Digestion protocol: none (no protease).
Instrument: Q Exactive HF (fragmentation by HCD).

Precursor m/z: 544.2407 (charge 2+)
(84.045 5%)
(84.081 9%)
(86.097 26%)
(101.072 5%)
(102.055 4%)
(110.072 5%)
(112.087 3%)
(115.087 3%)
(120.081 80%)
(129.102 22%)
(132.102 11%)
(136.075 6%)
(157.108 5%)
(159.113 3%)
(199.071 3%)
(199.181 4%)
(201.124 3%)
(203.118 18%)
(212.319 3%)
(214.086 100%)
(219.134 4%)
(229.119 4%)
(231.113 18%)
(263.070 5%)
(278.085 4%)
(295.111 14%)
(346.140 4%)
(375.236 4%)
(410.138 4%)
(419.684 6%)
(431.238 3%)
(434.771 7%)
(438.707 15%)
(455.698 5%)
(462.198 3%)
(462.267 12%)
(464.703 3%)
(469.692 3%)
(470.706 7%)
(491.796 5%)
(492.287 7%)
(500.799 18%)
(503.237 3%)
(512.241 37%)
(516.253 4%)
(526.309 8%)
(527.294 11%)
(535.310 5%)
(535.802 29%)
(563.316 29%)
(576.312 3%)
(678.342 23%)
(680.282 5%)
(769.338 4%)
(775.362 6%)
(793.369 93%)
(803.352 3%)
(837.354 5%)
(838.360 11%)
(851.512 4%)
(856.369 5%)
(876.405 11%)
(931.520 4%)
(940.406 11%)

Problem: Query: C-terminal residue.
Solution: It is leucine or isoleucine (L/I).

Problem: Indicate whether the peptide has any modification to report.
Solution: Modified: yes (oxidation on M2).

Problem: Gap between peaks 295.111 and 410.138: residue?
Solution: The difference is 115.027, which corresponds to aspartate (D), residue mass 115.027.

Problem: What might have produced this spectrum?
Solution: FM[+15.9949]DDTSRSI
Probability correct: 99%

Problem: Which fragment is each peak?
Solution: 86.097 imm(L/I) | 112.087 imm(R-17) | 120.081 imm(F) | 132.102 y1 | 201.124 y2-18 | 219.134 y2 | 231.113 b2-64 | 263.070 M[+15.9949]D internal | 295.111 b2 | 346.140 b3-64 | 375.236 y3 | 410.138 b3 | 438.707 y8-64(2+) | 462.198 y8-17(2+) | 462.267 y4 | 469.692 b8-18(2+) | 470.706 y8(2+) | 512.241 prec-64(2+) | 563.316 y5 | 678.342 y6 | 775.362 y7-18 | 793.369 y7 | 876.405 y8-64 | 940.406 y8

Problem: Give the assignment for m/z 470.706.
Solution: The m/z 470.706 peak is y8(2+), meaning the last 8 residues (MDDTSRSI), charge 2+.

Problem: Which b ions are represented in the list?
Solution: b2 and b3.

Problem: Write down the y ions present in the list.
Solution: y1, y2, y3, y4, y5, y6, y7 and y8.

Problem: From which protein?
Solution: Small ribosomal subunit protein eS28 (RPS28, P62857), residues 34 to 42.